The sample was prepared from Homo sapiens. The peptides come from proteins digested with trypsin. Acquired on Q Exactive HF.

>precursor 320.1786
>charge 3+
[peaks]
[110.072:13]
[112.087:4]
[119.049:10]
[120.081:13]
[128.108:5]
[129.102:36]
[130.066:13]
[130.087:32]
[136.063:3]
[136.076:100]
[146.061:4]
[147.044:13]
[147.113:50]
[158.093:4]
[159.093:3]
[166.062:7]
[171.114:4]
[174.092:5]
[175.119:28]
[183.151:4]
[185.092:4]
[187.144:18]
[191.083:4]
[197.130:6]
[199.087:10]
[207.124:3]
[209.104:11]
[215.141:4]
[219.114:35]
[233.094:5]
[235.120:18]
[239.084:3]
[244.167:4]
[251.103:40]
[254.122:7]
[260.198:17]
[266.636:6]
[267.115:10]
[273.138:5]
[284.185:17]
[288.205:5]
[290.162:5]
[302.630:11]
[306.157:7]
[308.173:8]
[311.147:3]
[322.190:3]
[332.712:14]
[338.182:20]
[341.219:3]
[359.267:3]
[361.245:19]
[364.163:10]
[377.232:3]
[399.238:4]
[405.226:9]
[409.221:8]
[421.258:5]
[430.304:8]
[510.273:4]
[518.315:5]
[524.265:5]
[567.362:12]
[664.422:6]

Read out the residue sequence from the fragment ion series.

Neutral precursor mass: 957.514 Da, from m/z 320.1786 at charge 3+.

y series read C-terminus first; origin at water plus a proton (19.018):
y1 147.113: +128.095 = K
y2 260.198: +113.085 = L/I
y3 359.267: +99.069 = V
y4 430.304: +71.037 = A
y5 567.362: +137.058 = H
y6 664.422: +97.060 = P
Last y ion to whole peptide (MH+): 294.10 = tentatively F + M(+15.99), or M + Y, order unknown

What the steps support is [gap 294.10]PHAVLK; they leave the rest open. Read L as L or I.

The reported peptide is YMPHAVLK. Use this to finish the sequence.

294.10 = YM (calculated 294.104)
The peptide's calculated mass is 957.511 Da.

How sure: 0.99
Fragment assignments:
147.113  y1
260.198  y2
359.267  y3
430.304  y4
567.362  y5
284.185  y5^2+
664.422  y6
332.712  y6^2+
129.102  y1-18
130.087  y1-17
267.115  a2
306.157  int. PHA
308.173  int. HAV
405.226  int. PHAV
421.258  int. HAVL
110.072  immonium H
136.076  immonium Y